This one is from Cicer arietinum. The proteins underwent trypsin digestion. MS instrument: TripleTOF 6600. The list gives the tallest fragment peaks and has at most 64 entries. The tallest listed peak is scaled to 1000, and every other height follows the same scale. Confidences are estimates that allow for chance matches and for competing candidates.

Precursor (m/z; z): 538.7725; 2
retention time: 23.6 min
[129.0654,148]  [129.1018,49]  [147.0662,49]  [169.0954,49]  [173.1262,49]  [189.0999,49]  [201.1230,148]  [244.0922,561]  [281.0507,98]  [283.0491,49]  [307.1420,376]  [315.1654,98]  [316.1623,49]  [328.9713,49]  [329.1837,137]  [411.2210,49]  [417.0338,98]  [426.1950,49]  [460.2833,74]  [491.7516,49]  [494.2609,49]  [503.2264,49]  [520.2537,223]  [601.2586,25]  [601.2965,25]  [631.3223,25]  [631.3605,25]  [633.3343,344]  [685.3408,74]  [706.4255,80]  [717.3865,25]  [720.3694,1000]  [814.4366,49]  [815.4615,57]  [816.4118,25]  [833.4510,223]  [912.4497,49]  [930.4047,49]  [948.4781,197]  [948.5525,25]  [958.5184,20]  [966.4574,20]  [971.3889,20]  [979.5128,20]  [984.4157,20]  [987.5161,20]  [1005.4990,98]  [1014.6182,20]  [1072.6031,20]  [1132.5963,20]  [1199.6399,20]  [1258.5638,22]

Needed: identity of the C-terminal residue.
Lysine [K].

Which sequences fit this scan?
AGDLSLNVC(+57.02)K [99%]

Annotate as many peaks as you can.
* 129.07 = b2
* 129.10 = y1-H2O
* 173.13 = int. LS-CO
* 201.12 = int. LS
* 244.09 = b3
* 307.14 = y2
* 315.17 = int. SLN
* 426.20 = b5-H2O
* 503.23 = y4-NH3
* 520.25 = y4
* 633.33 = y5
* 720.37 = y6
* 833.45 = y7
* 948.48 = y8
* 1005.50 = y9

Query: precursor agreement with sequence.
The calculated m/z comes out at 538.7739, for an error of -2.5 ppm.

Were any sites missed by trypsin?
The peptide contains none.

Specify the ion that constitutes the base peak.
m/z 720.3694 = y6; the last 6 residues (SLNVCK), charge 1+.